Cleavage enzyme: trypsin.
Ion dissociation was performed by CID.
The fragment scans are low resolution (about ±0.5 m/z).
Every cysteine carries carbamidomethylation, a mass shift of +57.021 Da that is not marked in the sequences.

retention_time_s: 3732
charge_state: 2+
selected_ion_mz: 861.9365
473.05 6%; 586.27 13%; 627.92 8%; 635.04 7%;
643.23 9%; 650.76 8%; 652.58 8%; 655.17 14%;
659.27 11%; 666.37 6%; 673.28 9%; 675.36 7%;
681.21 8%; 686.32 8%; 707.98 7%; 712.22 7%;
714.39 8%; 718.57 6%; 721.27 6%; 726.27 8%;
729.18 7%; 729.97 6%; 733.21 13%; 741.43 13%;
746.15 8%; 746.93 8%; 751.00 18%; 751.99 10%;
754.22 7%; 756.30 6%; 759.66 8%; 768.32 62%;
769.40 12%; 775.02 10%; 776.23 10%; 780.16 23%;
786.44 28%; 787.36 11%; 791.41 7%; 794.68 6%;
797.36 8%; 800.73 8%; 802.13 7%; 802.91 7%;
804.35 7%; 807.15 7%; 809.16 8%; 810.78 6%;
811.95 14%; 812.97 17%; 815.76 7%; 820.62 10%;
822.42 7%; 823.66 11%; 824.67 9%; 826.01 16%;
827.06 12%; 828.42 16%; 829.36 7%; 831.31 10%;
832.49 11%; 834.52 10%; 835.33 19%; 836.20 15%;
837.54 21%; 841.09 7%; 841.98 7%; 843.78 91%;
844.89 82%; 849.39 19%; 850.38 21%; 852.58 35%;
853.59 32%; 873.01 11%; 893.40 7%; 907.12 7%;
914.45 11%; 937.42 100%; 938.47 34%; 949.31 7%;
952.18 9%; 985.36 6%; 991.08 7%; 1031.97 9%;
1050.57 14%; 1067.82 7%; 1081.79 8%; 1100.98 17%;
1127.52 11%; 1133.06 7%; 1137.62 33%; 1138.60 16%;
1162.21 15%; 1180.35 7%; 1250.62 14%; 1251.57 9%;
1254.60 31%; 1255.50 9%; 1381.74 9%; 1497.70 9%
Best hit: DSAAQLSLPSTFATASR
Chance of being right: 0.90
Also possible: nothing close
Mods: none; Elemental formula: C73H119N21O27; Matched intensity: 29%; Bonds covered: 5 of 16; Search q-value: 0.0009; Order not shown by the fragments: D1-Q5, P9-T11, F12-R17
Peak annotations: y6 = 652.58; y9 = 937.42; y10 = 1050.57; y11 = 1137.62; y12 = 1250.62; b5 = 473.05; b6 = 586.27; b7 = 673.28; b8 = 786.44; y8-18 = 822.42; b7-18 = 655.17; b8-18 = 768.32; p-18^2 = 852.58; b8 M+1 = 787.36; y9 M+1 = 938.47; y11 M+1 = 1138.60; y12 M+1 = 1251.57